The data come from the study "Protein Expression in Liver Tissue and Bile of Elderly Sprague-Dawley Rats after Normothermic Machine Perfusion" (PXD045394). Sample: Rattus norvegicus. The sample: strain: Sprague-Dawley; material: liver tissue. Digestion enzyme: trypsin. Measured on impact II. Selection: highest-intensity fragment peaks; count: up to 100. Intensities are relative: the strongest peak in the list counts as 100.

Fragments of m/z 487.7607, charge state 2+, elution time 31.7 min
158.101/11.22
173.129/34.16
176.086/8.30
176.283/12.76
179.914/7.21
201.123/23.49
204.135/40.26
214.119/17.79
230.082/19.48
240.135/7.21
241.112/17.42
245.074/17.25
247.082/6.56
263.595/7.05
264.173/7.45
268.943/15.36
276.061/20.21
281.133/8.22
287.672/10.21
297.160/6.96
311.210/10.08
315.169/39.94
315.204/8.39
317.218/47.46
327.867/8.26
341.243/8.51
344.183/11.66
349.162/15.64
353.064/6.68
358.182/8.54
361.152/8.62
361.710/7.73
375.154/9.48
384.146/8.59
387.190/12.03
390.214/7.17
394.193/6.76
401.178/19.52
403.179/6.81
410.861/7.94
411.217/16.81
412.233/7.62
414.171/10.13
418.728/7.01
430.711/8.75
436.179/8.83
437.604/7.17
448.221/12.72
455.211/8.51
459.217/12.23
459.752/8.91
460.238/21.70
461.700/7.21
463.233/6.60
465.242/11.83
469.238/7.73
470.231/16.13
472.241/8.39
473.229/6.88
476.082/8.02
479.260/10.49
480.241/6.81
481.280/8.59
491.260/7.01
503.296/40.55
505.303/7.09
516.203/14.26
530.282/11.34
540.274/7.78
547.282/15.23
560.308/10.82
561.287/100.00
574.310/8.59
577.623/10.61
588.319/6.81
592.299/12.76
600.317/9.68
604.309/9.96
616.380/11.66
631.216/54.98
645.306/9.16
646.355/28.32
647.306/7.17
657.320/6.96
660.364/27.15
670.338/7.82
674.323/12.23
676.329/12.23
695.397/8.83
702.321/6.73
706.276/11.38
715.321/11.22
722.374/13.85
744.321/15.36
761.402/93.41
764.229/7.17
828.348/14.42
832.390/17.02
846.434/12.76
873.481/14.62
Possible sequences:
* GGVTVDELGK, confident
Mods: none | Chemical formula: C41H71N11O16 | Intensity explained: 25% | Measured neutral mass: 973.507 Da | Specificity: one end was not made by the enzyme | Order not shown by the fragments: G1-V3, D6-E7, G9-K10
What each peak is: 204.14 [y2] | 214.12 [b3] | 297.16 [b4-H2O] | 315.17 [b4] | 317.22 [y3] | 561.29 [y5] | 660.36 [y6] | 761.40 [y7]